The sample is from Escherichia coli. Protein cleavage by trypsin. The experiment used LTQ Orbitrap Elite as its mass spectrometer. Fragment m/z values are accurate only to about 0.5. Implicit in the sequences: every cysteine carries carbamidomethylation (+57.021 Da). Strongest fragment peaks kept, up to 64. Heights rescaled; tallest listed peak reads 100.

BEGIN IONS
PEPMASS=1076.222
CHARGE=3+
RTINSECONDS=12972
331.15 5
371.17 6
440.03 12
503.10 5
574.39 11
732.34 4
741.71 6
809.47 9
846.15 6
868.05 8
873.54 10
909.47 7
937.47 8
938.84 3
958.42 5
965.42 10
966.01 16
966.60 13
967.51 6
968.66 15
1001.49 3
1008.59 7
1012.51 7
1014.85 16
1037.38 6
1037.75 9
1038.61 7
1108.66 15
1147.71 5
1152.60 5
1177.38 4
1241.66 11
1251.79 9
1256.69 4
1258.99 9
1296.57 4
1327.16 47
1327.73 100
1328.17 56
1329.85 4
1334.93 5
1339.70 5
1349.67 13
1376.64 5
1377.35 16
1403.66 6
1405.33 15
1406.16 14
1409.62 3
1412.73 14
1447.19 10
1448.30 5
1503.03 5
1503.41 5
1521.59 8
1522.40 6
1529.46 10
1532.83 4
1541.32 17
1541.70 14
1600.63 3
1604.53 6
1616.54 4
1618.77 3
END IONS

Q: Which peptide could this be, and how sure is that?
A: GQFAAVPLNILGDKTTADYVDAGYWAASAIK
How sure: confident

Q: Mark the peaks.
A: y3 = 331.15, y8 = 909.47, y9 = 966.60, y10 = 1037.75, y11 = 1152.60, y12 = 1251.79, y18++ = 966.01, y21++ = 1108.66, y25++ = 1327.16, y27++ = 1412.73, y29++ = 1521.59, b6 = 574.39, b27++ = 1405.33, y29+++ or y19-H2O++ = 1014.85, y9 M+1 = 967.51, y10 M+1 = 1038.61